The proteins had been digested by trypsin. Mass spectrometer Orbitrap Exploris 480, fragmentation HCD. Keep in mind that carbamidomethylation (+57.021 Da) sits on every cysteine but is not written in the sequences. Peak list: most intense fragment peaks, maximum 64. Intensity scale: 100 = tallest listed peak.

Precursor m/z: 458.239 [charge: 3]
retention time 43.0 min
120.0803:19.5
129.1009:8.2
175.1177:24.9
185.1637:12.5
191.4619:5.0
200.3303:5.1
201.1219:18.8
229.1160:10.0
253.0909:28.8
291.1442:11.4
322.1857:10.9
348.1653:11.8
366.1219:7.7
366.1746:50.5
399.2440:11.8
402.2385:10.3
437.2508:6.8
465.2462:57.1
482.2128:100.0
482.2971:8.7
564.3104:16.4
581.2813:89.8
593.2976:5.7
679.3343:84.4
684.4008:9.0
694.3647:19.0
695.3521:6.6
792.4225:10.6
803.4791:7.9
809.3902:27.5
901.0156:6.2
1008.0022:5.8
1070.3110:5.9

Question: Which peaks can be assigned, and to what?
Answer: {"y(1)": 175.1177, "y(2)": 322.1857, "y(3)": 482.2128, "y(4)": 581.2813, "y(4)++": 291.1442, "y(5)": 694.3647, "y(6)": 809.3902, "b(2)": 253.0909, "b(5)": 564.3104, "b(6)": 679.3343, "b(7)": 792.4225, "internal-LD-CO": 201.1219, "internal-LD": 229.1160, "Imm-F": 120.0803}

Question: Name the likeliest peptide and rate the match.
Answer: HDVVLDIVCFR, 0.99